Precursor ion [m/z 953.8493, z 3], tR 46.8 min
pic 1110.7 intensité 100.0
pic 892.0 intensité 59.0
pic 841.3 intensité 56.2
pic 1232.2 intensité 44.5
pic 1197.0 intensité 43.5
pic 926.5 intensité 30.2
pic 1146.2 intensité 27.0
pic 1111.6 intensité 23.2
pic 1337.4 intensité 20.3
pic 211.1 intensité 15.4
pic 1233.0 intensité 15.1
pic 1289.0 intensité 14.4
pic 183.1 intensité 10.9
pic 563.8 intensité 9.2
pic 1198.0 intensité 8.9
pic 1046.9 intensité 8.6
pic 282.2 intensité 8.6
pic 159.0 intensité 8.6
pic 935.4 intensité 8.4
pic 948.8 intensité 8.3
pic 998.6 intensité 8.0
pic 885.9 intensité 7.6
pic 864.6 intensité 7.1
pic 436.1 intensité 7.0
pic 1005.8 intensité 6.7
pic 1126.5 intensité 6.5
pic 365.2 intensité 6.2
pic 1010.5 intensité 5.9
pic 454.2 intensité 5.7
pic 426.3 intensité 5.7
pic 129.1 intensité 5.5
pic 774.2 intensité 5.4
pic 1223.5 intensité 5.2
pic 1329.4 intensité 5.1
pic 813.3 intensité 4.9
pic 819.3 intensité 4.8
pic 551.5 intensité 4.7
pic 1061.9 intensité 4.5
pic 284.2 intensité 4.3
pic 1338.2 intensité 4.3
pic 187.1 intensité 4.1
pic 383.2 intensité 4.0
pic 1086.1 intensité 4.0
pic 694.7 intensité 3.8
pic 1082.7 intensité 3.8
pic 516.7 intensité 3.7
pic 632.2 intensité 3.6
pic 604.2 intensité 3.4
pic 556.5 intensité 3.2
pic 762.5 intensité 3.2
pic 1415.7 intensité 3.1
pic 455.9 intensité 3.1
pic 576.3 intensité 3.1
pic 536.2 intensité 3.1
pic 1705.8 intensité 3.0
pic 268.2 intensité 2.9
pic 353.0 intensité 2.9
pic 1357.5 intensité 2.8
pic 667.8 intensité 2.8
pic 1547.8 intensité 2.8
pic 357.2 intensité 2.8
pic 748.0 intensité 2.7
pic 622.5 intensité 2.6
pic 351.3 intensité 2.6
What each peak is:
* 1110.7 = y20++
* 892.0 = y25+++
* 841.3 = y15++
* 1232.2 = y23++
* 1197.0 = y22++
* 1146.2 = y21++
* 1337.4 = y25++
* 1289.0 = y24++
* 563.8 = y10++
* 159.0 = a2
* 1005.8 = y18++
* 1126.5 = y10
* 129.1 = y1-H2O
* 551.5 = b6-H2O
* 284.2 = b3
* 187.1 = b2
* 1357.5 = b26++
* 667.8 = b13++
Putative peptide: SVPLATAPIAEQRADNVPTATVRQPEK, probability 0.90
Monoisotopic mass: 2858.5250 Da; Precursor mass error: +0.4 ppm; Backbone bonds with an ion: 11 of 26; Observed mass: 2858.526 Da; Residues the ladder does not order: S1-V2, P8-I9, A10-Q12, A14-V17, P18-E26

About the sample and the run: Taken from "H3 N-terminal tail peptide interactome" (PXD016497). Origin (species): Xenopus laevis. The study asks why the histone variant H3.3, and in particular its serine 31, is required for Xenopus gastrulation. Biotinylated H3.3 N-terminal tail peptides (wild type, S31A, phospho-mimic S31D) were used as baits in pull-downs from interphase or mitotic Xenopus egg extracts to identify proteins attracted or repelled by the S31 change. Sample details: material: egg extract; extract: biotinylated H3.3 N-terminal tail peptide pull-down, streptavidin beads. Cleavage enzyme: trypsin. Acquired on Orbitrap Fusion with HCD. Fragments were measured at unit resolution, so match them within 0.5 m/z.